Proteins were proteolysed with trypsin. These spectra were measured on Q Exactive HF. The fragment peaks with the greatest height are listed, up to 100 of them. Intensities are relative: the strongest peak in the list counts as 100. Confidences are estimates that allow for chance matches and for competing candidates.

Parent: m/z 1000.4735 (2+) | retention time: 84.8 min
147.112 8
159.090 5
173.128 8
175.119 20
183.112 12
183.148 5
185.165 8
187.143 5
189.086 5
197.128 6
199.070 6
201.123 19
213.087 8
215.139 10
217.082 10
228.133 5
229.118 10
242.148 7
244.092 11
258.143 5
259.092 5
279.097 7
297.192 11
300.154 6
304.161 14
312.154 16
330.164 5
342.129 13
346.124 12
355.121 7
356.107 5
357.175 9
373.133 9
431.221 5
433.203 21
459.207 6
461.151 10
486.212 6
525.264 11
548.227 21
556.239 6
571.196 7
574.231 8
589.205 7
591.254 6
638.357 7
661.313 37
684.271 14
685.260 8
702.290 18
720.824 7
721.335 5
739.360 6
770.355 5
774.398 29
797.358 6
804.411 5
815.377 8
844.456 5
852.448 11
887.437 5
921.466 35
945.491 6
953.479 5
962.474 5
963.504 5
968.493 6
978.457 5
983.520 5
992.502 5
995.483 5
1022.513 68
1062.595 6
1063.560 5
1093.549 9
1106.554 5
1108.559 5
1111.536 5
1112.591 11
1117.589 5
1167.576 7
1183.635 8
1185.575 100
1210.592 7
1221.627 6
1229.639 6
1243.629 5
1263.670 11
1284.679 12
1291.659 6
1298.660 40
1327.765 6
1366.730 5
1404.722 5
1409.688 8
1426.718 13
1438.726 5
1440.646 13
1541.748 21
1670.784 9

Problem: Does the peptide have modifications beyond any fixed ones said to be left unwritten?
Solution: No reportable modification.

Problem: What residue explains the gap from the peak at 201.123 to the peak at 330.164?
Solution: The step is 129.041; glutamate (E) has residue mass 129.043 and matches it.

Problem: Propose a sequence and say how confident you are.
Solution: ISEEDQLYTFILDEER (fairly confident, 90%)

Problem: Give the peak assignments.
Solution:
1185.575 y9
1022.513 y8
1298.660 y10
661.313 y5
921.466 y7
774.398 y6
433.203 y3
548.227 y4
1541.748 y12
175.119 y1
201.123 b2
702.290 b6
312.154 b3-H2O
304.161 y2
1426.718 y11
183.112 b2-H2O
346.124 int. SEE
244.092 int. DQ
461.151 int. SEED
217.082 int. SE
229.118 int. LD
1670.784 y13
357.175 int. DQL
373.133 int. EDQ
1409.688 y11-NH3
815.377 b7
173.128 a2
574.231 b5
685.260 b6-NH3
242.148 int. QL
355.121 int. EDQ-H2O
459.207 b4
797.358 b7-H2O
199.070 int. SE-H2O
259.092 int. EE
330.164 b3
189.086 int. SE-CO
Likely co-fragmented peptide: LSSHPIVQTVSNPDEITAIFDVISYQK, 3+, precursor 1001.19. Ions: y1 147.112, y4 525.264, y7 852.448, b10 1062.595, y9 1112.591, y10 1183.635, b12 1263.670, y11 1284.679